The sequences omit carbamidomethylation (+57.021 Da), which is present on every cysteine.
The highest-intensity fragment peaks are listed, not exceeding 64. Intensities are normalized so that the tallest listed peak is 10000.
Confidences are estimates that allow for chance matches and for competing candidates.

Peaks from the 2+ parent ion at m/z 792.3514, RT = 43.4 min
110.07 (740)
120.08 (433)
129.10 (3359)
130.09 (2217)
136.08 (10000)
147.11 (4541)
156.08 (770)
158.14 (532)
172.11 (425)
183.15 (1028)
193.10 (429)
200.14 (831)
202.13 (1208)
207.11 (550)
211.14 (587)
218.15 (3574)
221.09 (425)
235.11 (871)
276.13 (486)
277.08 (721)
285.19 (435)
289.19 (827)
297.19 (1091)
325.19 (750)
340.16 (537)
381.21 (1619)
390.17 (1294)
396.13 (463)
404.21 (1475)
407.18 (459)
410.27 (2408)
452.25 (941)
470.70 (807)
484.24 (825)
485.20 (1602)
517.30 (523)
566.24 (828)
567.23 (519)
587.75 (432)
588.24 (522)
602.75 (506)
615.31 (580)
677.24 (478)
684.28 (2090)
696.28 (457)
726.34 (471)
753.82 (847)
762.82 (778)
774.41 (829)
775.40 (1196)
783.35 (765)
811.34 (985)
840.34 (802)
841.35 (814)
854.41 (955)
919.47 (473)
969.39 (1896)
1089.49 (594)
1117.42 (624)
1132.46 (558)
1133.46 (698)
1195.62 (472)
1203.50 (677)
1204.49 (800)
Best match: LPGSIGYVEYAYAK with an iron(III) ion in place of three protons (+52.911 Da) (unlocalised), about even, 40%
Neutral mass: 1582.688 Da
Matched peaks:
110.07 (740) (?)
120.08 (433) (?)
129.10 (3359) (y1-H2O)
130.09 (2217) (y1-NH3)
136.08 (10000) (Y immonium)
147.11 (4541) (y1)
156.08 (770) (?)
158.14 (532) (?)
172.11 (425) (?)
183.15 (1028) (a2)
193.10 (429) (internal GY-CO)
200.14 (831) (y2-H2O)
202.13 (1208) (?)
207.11 (550) (internal YA-CO)
211.14 (587) (b2)
218.15 (3574) (y2)
221.09 (425) (internal GY)
235.11 (871) (internal YA)
276.13 (486) (?)
277.08 (721) (?)
285.19 (435) (?)
289.19 (827) (?)
297.19 (1091) (?)
325.19 (750) (?)
340.16 (537) (?)
381.21 (1619) (y3)
390.17 (1294) (?)
396.13 (463) (?)
404.21 (1475) (?)
407.18 (459) (?)
410.27 (2408) (?)
452.25 (941) (y4)
470.70 (807) (?)
484.24 (825) (?)
485.20 (1602) (?)
517.30 (523) (?)
566.24 (828) (?)
567.23 (519) (?)
587.75 (432) (?)
588.24 (522) (?)
602.75 (506) (?)
615.31 (580) (y5)
677.24 (478) (?)
684.28 (2090) (?)
696.28 (457) (?)
726.34 (471) (?)
753.82 (847) (?)
762.82 (778) (?)
774.41 (829) (?)
775.40 (1196) (?)
783.35 (765) (precursor-H2O²⁺)
811.34 (985) (?)
840.34 (802) (?)
841.35 (814) (?)
854.41 (955) (?)
919.47 (473) (?)
969.39 (1896) (b9)
1089.49 (594) (?)
1117.42 (624) (?)
1132.46 (558) (b10)
1133.46 (698) (b10 13C)
1195.62 (472) (?)
1203.50 (677) (b11)
1204.49 (800) (b11 13C)

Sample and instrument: The digesting enzyme was trypsin. Data were collected with HCD fragmentation on Q Exactive.